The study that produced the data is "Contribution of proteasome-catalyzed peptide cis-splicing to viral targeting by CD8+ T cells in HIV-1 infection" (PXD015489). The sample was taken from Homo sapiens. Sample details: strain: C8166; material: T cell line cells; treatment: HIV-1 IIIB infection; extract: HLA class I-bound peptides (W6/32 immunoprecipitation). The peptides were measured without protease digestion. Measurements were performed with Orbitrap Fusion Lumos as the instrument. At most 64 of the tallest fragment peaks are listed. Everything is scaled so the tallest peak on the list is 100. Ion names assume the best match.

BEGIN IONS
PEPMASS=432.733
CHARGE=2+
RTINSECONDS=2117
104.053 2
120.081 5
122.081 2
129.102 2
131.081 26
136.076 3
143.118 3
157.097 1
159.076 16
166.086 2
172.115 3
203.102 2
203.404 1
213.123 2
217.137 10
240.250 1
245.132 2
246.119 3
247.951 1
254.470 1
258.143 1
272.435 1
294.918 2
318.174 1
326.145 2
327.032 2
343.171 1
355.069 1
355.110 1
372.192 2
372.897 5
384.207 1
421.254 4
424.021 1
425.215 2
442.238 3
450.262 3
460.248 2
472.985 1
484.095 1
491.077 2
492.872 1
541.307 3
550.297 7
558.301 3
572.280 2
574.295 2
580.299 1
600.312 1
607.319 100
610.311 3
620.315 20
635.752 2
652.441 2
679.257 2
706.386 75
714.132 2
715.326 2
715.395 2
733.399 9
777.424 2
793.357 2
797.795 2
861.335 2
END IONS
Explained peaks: 166.086 is y1 +F; 421.254 is y3 +RV; 550.297 is y4 +E; 607.319 is y5 +G; 706.386 is y6 +V; 777.424 is y7 +A; 159.076 is b2 +SA; 258.143 is b3 +V; 600.312 is b6 +GER; 131.081 is a2; 129.102 is int. VG-CO; 157.097 is int. VG; 343.171 is int. GER; 442.238 is int. VGER; 120.081 is imm F
Call: SAVGERVF
Assignment confidence: 99%
Close rivals: none close
PTMs: none; Formula: C38H61N11O12; Backbone bonds with an ion: 7 of 7; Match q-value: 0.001; Observed mass: 863.451 Da